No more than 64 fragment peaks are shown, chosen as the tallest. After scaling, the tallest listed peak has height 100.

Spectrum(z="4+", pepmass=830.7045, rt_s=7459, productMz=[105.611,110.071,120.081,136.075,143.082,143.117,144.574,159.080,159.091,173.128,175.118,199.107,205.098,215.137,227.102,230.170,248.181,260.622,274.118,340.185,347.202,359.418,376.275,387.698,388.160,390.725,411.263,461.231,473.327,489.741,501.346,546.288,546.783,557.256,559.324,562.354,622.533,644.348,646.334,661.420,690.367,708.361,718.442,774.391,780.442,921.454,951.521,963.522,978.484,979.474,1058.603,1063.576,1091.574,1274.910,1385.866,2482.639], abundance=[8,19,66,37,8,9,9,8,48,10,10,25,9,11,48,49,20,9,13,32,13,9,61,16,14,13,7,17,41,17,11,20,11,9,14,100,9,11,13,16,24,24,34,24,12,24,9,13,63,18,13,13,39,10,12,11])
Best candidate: (tmt)-SSQNQFGILTLSWNIPELVNMGVWK(tmt) [0.90]
Modifications: a TMT 6/10/11-plex tag on the N-terminus and a TMT 6/10/11-plex tag on K25; Chemical formula: C147[13C]8H241N35[15N]2O41S; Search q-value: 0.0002; Neutral mass: 3318.789 Da; Stretches of unproven order: S1-N4, L9-L11, S12-V19, N20-M21
Peak identities: 376.275 -> y1+, 562.354 -> y2+, 661.420 -> y3+, 718.442 -> y4+, 963.522 -> y6+, 951.521 -> y14++, 646.334 -> b4+, 774.391 -> b5+, 921.454 -> b6+, 978.484 -> b7+, 1091.574 -> b8+, 644.348 -> y9-NH3++, 1063.576 -> a8+, 199.107 -> internal PE-CO, 205.098 -> internal FG, 215.137 -> internal LT, 227.102 -> internal PE, 274.118 -> internal SW, 340.185 -> internal IPE, 388.160 -> internal SWN, 120.081 -> imm. F, 159.091 -> imm. W, 230.170 -> intact tag

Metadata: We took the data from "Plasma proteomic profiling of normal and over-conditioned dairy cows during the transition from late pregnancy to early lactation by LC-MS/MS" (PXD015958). The sample originates from Bos taurus. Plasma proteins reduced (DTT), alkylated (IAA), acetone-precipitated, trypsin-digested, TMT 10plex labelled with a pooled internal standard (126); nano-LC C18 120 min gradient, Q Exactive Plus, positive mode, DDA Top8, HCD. Recorded for this sample: strain: Holstein; material: blood plasma. Protease: trypsin. Spectra from Q Exactive Plus.